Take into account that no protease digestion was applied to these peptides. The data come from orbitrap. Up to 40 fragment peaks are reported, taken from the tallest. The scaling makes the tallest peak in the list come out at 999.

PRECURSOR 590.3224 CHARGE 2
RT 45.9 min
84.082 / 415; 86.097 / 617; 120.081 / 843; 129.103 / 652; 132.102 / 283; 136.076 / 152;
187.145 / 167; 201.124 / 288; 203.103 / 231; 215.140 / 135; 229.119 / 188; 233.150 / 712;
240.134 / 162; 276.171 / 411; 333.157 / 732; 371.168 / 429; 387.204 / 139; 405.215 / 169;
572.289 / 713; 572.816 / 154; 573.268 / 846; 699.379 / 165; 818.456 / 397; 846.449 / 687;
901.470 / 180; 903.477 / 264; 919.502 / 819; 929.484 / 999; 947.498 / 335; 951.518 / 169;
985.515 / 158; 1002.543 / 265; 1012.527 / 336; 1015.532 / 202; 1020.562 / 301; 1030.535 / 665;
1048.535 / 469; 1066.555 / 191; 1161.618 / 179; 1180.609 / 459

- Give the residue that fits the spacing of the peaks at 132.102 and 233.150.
  A difference of 101.048 is observed; it matches threonine (T), residue mass 101.048.

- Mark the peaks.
  929.48 [b8-H2O], 120.08 [imm F], 919.50 [a8], 233.15 [y2], 846.45 [b7], 1030.54 [b9-H2O], 86.10 [imm L/I], 1048.54 [b9], 84.08 [imm K-NH3], 818.46 [a7], 947.50 [b8], 201.12 [a2], 132.10 [y1], 203.10 [internal TT], 229.12 [b2], 699.38 [b6], 215.14 [y2-H2O]

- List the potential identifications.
  VEKRDAFTTI (confident)

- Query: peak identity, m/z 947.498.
  m/z 947.498 is labelled b8, which refers to the first 8 residues (VEKRDAFT), charge 1+.

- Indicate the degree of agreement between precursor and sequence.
  Using the theoretical m/z of 590.3220, one obtains an error of +0.6 ppm.